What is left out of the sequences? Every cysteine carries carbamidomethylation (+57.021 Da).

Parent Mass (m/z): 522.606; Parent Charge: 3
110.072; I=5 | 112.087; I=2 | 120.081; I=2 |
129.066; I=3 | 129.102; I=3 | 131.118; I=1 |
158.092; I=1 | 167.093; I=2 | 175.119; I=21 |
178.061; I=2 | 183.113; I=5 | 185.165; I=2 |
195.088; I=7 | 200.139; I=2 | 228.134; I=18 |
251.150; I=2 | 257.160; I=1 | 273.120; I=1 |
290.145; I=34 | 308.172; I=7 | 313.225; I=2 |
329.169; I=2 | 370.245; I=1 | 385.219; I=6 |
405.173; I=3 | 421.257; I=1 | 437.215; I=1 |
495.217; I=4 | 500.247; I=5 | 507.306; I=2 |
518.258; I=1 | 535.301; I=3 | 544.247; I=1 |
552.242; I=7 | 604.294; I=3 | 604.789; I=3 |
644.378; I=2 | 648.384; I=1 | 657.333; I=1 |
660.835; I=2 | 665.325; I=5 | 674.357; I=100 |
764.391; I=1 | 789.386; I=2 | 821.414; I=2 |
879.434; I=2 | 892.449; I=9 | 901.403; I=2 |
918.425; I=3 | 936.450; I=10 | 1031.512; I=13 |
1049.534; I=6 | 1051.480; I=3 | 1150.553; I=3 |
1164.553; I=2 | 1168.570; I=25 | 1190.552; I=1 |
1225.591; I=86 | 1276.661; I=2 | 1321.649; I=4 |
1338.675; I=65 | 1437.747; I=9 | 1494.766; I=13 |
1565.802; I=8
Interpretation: AGVLGHLEDLRDDR
Confidence: high, 99%
Modifications: none
Elemental formula: C65H108N22O23
Matched intensity: 89%
Backbone bonds with an ion: 12 of 13
Organism: Nematostella vectensis
Measured neutral mass: 1564.796 Da
Order not shown by the fragments: L10-R11
Fragment matches:
110.072; I=5 [imm(H)] | 112.087; I=2 [imm(R-NH3)] | 120.081; I=2 [none] |
129.066; I=3 [b2+] | 129.102; I=3 [none] | 131.118; I=1 [none] |
158.092; I=1 [y1-NH3+] | 167.093; I=2 [int. GH-CO] | 175.119; I=21 [y1+] |
178.061; I=2 [none] | 183.113; I=5 [none] | 185.165; I=2 [none] |
195.088; I=7 [int. GH] | 200.139; I=2 [a3+] | 228.134; I=18 [b3+] |
251.150; I=2 [int. HL] | 257.160; I=1 [none] | 273.120; I=1 [y2-NH3+] |
290.145; I=34 [y2+] | 308.172; I=7 [int. LGH] | 313.225; I=2 [none] |
329.169; I=2 [y5-NH3++] | 370.245; I=1 [none] | 385.219; I=6 [int. DLR] |
405.173; I=3 [y3+] | 421.257; I=1 [int. LGHL] | 437.215; I=1 [int. GHLE] |
495.217; I=4 [int. HLED] | 500.247; I=5 [int. DLRD] | 507.306; I=2 [a6+] |
518.258; I=1 [none] | 535.301; I=3 [b6+] | 544.247; I=1 [y4-NH3+] |
552.242; I=7 [none] | 604.294; I=3 [y10-H2O++] | 604.789; I=3 [y10-NH3++] |
644.378; I=2 [none] | 648.384; I=1 [b7+] | 657.333; I=1 [y5-NH3+] |
660.835; I=2 [y11-H2O++] | 665.325; I=5 [none] | 674.357; I=100 [y5+] |
764.391; I=1 [none] | 789.386; I=2 [y6+] | 821.414; I=2 [none] |
879.434; I=2 [none] | 892.449; I=9 [b9+] | 901.403; I=2 [y7-NH3+] |
918.425; I=3 [y7+] | 936.450; I=10 [none] | 1031.512; I=13 [y8+] |
1049.534; I=6 [none] | 1051.480; I=3 [none] | 1150.553; I=3 [y9-H2O+] |
1164.553; I=2 [none] | 1168.570; I=25 [y9+] | 1190.552; I=1 [none] |
1225.591; I=86 [y10+] | 1276.661; I=2 [b12+] | 1321.649; I=4 [y11-NH3+] |
1338.675; I=65 [y11+] | 1437.747; I=9 [y12+] | 1494.766; I=13 [y13+] |
1565.802; I=8 [p+]

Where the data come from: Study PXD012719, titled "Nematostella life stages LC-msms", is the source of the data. Biological source: Nematostella vectensis. Digest: trypsin. What were the spectra measured on? Q Exactive. Where isotope peaks gave a fragment's charge, it was converted to its singly charged m/z.